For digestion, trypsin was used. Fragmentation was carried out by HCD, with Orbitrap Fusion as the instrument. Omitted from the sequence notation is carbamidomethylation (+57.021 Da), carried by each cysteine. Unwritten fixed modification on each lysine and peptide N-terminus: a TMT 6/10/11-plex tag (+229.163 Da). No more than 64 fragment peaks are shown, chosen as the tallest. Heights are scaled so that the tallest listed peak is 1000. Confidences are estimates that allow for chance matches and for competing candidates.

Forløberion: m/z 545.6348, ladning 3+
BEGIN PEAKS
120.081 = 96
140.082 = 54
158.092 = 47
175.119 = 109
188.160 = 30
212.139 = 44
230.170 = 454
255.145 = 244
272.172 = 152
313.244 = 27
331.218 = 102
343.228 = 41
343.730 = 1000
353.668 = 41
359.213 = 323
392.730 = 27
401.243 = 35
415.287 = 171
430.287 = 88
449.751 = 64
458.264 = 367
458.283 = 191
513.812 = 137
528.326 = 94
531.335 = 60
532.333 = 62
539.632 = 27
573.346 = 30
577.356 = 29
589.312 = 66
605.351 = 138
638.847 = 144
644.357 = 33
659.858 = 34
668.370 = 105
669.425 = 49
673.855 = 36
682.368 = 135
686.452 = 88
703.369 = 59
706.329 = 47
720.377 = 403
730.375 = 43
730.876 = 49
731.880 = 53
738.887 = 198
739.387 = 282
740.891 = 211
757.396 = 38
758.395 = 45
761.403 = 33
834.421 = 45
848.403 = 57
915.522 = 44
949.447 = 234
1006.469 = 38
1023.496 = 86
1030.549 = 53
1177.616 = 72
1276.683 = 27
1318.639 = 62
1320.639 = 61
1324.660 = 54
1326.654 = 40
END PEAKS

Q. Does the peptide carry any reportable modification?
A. Modifications to report: none.

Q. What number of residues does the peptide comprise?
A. The peptide is 10 residues long.

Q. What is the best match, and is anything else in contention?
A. EVFDNDGKPR
Confidence: 0.99

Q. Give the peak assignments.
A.
343.730	y4 2+
230.170	intact tag
720.377	b4
458.264	y6 2+
359.213	b1
255.145	y2-NH3
949.447	b6
458.283	b2
415.287	int GK
272.172	y2
638.847	y9 2+
605.351	b3
682.368	b8 2+
175.119	y1
331.218	a1
120.081	immonium F
430.287	a2
686.452	y4
1177.616	y8
589.312	y8 2+
449.751	y6-NH3 2+
1030.549	y7
669.425	y4-NH3
158.092	y1-NH3
834.421	b5
915.522	y6
1006.469	b7
673.855	b8-NH3 2+
401.243	y5 2+
644.357	int NDGK
577.356	a3
539.632	prec-H2O 3+
1276.683	y9
392.730	y5-NH3 2+

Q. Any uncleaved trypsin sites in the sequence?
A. None present.

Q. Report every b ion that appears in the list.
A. b1, b2, b3, b4, b5, b6, b7 and b8.

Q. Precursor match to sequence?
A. Compared with the calculated m/z (545.6349), the error amounts to -0.2 ppm.

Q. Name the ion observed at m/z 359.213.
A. The annotation at m/z 359.213 is b1, which stands for the first residue (E), charge 1+.